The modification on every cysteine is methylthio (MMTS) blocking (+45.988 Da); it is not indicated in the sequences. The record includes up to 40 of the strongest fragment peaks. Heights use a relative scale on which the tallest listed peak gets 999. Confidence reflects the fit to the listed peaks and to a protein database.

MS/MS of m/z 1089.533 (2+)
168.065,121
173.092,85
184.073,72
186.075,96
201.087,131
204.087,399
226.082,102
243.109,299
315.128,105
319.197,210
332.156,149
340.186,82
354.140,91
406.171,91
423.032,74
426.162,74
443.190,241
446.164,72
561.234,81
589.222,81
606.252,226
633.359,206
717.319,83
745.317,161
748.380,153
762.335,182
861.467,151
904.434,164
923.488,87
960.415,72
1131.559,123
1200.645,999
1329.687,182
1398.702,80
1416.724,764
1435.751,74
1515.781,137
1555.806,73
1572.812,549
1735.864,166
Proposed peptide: AENQYGVSEPLELDNSITAK - secure
Cleavages seen: 12 of 19
Neutral mass: 2177.051 Da
Residues whose order the peaks leave open: A1-E2, P10-E12, N15-I17, T18-K20
Marked peaks: 319.197 = y3+; 633.359 = y6+; 748.380 = y7+; 861.467 = y8+; 1200.645 = y11+; 1329.687 = y12+; 1416.724 = y13+; 1515.781 = y14+; 1572.812 = y15+; 1735.864 = y16+; 201.087 = b2+; 315.128 = b3+; 443.190 = b4+; 606.252 = b5+; 762.335 = b7+; 1398.702 = y13-H2O+; 1555.806 = y15-NH3+; 426.162 = b4-NH3+; 589.222 = b5-NH3+; 745.317 = b7-NH3+; 960.415 = b9-H2O+; 173.092 = a2+; 243.109 = NQ internal; 340.186 = EPL internal; 406.171 = NQY internal

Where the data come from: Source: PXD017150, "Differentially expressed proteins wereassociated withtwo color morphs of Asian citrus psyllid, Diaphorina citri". Biological source: Diaphorina citri. Peptides were produced with trypsin as the protease. The spectra were recorded on Q Exactive.